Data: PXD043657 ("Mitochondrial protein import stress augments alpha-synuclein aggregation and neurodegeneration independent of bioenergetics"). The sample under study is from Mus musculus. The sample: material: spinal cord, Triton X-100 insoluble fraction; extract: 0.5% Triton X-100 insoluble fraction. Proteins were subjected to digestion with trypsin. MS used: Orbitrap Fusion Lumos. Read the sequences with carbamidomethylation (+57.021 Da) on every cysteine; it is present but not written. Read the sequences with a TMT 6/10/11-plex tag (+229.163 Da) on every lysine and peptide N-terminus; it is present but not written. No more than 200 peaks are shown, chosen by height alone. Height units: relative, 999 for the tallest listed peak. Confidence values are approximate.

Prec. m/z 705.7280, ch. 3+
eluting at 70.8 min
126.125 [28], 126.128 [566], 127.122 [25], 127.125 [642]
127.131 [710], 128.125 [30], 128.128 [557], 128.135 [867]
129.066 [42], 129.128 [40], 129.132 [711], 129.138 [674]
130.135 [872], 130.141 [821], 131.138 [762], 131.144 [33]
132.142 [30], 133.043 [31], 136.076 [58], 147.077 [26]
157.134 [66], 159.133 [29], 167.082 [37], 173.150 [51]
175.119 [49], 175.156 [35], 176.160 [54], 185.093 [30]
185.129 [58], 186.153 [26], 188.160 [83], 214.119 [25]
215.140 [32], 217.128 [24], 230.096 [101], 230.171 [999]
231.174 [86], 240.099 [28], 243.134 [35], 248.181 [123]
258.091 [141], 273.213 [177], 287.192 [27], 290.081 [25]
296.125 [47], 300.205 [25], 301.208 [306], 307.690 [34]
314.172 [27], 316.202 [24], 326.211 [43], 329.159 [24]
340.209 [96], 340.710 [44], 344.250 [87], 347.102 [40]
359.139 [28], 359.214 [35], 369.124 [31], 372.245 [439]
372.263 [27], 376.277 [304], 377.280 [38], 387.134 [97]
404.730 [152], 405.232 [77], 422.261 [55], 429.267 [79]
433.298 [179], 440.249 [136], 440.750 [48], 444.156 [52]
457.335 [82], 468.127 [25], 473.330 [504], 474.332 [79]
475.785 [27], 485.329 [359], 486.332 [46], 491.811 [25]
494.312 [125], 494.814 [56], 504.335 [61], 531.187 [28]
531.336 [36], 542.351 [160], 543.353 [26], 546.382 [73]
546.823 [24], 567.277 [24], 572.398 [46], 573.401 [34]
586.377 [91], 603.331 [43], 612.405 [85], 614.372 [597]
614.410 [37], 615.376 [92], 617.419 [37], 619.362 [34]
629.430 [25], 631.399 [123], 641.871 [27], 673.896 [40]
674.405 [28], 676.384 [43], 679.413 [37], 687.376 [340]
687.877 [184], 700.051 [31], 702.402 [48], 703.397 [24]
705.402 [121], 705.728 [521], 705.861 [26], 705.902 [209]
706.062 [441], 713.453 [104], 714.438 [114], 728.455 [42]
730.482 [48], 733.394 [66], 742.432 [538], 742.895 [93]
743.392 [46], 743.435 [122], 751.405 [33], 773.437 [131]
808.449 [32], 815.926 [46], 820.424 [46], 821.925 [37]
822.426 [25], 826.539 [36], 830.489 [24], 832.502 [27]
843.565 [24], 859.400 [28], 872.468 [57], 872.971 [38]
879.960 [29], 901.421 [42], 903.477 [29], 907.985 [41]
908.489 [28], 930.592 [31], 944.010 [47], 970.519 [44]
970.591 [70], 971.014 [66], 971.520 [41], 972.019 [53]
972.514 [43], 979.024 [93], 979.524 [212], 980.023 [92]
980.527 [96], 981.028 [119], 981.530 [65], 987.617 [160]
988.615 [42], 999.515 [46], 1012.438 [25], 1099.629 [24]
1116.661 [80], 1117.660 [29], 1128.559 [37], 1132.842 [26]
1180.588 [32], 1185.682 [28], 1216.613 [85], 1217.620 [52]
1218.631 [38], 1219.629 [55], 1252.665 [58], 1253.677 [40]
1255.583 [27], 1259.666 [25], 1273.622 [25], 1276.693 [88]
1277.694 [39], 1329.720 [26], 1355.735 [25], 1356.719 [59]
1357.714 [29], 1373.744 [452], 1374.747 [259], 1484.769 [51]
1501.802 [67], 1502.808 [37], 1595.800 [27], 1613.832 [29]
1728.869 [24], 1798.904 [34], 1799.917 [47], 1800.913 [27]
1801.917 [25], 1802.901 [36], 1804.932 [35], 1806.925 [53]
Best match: AALEQPCEGSLTRPK
Probability correct: 99%
Calculated monoisotopic mass: 2114.1560 Da; Error: +2.9 ppm; Explained intensity: 76%; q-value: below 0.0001; Protein's organism: Mus musculus
Fragment ions: 376.277 y1 | 473.330 y2 | 629.430 y3 | 730.482 y4 | 843.565 y5 | 930.592 y6 | 987.617 y7 | 494.312 y7(2+) | 1116.661 y8 | 1276.693 y9 | 1373.744 y10 | 687.376 y10(2+) | 1501.802 y11 | 751.405 y11(2+) | 815.926 y12(2+) | 872.468 y13(2+) | 907.985 y14(2+) | 301.208 b1 | 372.245 b2 | 485.329 b3 | 614.372 b4 | 742.432 b5 | 999.515 b7 | 1128.559 b8 | 821.925 b13(2+) | 612.405 y3-NH3 | 713.453 y4-NH3 | 826.539 y5-NH3 | 970.591 y7-NH3 | 1099.629 y8-NH3 | 1259.666 y9-NH3 | 1355.735 y10-H2O | 1356.719 y10-NH3 | 1484.769 y11-NH3 | 742.895 y11-NH3(2+) | 1613.832 y12-NH3 | 1255.583 b10-NH3 | 273.213 a1 | 344.250 a2 | 457.335 a3 | 586.377 a4 | 714.438 a5 | 971.520 a7 | 700.051 prec-NH3(3+) | 705.728 prec(3+) | 157.134 AL-CO internal | 185.129 AL internal | 215.140 LT internal | 230.096 PC-CO internal | 243.134 LE internal | 258.091 PC internal | 290.081 CE internal | 314.172 ALE internal | 347.102 CEG internal | 369.124 PCE-H2O internal | 387.134 PCE internal | 444.156 PCEG internal | 531.187 PCEGS internal | 133.043 imm C(cam) | 230.171 tag ion | 126.125 reporter ion | 126.128 reporter ion | 127.122 reporter ion | 127.125 reporter ion | 127.131 reporter ion | 128.125 reporter ion | 128.128 reporter ion | 128.135 reporter ion | 129.128 reporter ion | 129.132 reporter ion | 129.138 reporter ion | 130.135 reporter ion | 130.141 reporter ion | 131.138 reporter ion | 131.144 reporter ion | 132.142 reporter ion+i | 231.174 tag ion+i | 377.280 y1+i | 474.332 y2+i | 486.332 b3+i | 494.814 y7(2+)+i | 615.376 b4+i | 687.877 y10(2+)+i | 706.062 prec(3+)+i | 743.392 y11-NH3(2+)+i | 743.435 b5+i | 822.426 b13(2+)+i | 872.971 y13(2+)+i | 908.489 y14(2+)+i | 988.615 y7+i | 1117.660 y8+i | 1277.694 y9+i | 1357.714 y10-NH3+i | 1374.747 y10+i | 1502.808 y11+i
Likely co-fragmented peptide: TSLSDSTTSAYPGDAGK (3+, m/z 706.04): 433.298 y2 | 504.335 y3 | 531.336 b3 | 619.362 y4 | 676.384 y5 | 733.394 b5 | 773.437 y6 | 820.424 b6 | 1180.588 b10